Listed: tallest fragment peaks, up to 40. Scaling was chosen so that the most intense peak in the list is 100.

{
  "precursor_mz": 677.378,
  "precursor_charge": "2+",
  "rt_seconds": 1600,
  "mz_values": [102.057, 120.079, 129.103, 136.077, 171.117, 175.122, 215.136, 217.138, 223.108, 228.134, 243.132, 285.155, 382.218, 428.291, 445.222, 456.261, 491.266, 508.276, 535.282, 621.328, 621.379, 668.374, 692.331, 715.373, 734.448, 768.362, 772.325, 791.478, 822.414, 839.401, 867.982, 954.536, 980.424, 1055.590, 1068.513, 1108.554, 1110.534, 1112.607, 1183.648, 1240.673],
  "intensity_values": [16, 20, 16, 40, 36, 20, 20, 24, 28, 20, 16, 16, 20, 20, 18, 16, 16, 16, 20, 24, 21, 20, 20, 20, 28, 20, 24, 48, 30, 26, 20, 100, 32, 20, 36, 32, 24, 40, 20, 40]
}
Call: IGAGTYGLIYGIR 0.99
Modified residues: none; Intensity explained: 42%
Fragment matches: y1 at 175.122, y5 at 621.379, y6 at 734.448, y7 at 791.478, y8 at 954.536, y9 at 1055.590, y10 at 1112.607, y11 at 1183.648, y12 at 1240.673, y4-NH3 at 491.266, b8-H2O at 715.373, p-H2O^2 at 668.374, imm(Y) at 136.077

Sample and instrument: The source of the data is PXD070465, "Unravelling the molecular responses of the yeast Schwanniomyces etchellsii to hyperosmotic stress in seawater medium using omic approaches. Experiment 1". Experimental condition: organism: Schwanniomyces etchellsii; strain: CECT 11406; material: yeast cells. Digestion was done with trypsin. Instrument used: TripleTOF 6600+.